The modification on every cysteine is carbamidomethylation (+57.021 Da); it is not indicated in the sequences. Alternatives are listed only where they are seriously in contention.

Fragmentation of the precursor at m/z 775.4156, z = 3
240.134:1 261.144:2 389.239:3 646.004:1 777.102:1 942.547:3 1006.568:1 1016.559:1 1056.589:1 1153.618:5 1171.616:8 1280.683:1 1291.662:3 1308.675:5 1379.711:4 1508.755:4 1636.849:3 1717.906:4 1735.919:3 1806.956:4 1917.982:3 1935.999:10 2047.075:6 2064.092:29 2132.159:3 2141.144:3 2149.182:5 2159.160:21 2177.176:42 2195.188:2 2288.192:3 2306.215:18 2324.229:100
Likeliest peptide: REKKAGSGKNDHAEKVAEKLE (firm, 99%)
Modifications: none
Monoisotopic mass: 2323.2244 Da
Mass error: +0.2 ppm
Share of listed intensity explained: 88%
Cleavages seen: 12 of 20
Neutral mass: 2323.225 Da
Residues whose order the peaks leave open: R1-K9
Fragment ions: 2324.229 prec; 2177.176 b20; 2064.092 b19; 2159.160 b20-H2O; 1935.999 b18; 1171.616 b11; 2047.075 b19-NH3; 1308.675 b12; 2149.182 a20; 1153.618 y10; 1806.956 b17; 1379.711 b13; 1717.906 b16-H2O; 1508.755 b14; 942.547 b9; 1636.849 b15; 1917.982 b18-H2O; 1735.919 b16; 389.239 y3; 261.144 y2; 1016.559 y9; 1056.589 b10; 1280.683 a12

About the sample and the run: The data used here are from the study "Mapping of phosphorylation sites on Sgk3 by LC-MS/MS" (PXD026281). This one is from Homo sapiens. Sample conditions: strain: HEK 293T cells (expression host); material: purified recombinant Sgk3 protein; extract: GluC digest. The sample was digested using Glu-C. Spectrometer: Q Exactive. Fragment m/z values are singly charged equivalents where a charge could be assigned, and as recorded otherwise.